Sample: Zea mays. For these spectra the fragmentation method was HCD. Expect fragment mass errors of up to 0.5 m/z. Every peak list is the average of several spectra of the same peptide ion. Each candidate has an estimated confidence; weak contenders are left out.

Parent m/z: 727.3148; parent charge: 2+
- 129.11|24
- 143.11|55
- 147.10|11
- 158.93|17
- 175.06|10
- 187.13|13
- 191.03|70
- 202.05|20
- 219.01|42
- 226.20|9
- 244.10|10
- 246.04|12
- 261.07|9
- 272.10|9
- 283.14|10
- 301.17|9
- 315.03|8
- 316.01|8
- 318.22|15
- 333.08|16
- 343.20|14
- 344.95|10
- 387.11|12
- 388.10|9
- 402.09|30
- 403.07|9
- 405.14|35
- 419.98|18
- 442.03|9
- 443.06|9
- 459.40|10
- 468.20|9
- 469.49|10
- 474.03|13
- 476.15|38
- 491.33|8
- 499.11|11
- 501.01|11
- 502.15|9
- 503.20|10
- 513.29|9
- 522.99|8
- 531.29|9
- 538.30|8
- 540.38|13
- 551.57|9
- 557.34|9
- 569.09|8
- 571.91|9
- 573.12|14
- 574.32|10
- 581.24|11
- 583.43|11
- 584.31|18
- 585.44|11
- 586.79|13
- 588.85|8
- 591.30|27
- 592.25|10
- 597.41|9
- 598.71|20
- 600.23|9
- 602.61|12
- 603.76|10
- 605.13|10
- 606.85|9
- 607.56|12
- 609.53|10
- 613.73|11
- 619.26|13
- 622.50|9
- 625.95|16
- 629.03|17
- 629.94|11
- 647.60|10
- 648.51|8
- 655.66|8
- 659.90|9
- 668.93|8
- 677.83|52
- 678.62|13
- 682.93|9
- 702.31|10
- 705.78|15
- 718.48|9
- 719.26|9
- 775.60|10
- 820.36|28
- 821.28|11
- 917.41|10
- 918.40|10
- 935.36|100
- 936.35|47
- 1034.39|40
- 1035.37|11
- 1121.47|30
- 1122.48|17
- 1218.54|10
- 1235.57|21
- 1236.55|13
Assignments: y1 147.10; y2 261.07; y3 318.22; y4 405.14; y5 476.15; y6 591.30; y7 719.26; y8 820.36; y9 935.36; y9++ 468.20; y10 1034.39; y11 1121.47; y12 1235.57; b2 219.01; b3 333.08; b4 419.98; y1-H2O 129.11; y2-NH3 244.10; y4-H2O 387.11; y7-NH3 702.31; b3-H2O 315.03; b4-H2O 402.09; a2 191.03; p-H2O++ 718.48; y6 iso1 592.25; y8 iso1 821.28; y9 iso1 936.35; y10 iso1 1035.37; y11 iso1 1122.48; y12 iso1 1236.55
Suggested sequence: SMNSVDTQDASGNK
Probability correct: 0.99
Runners-up: nothing close
Modified residues: none
Theoretical neutral mass: 1452.6151 Da
Share of listed intensity explained: 46%
Cleavages seen: 12 of 13
Order not fixed by the main ion series: S1-M2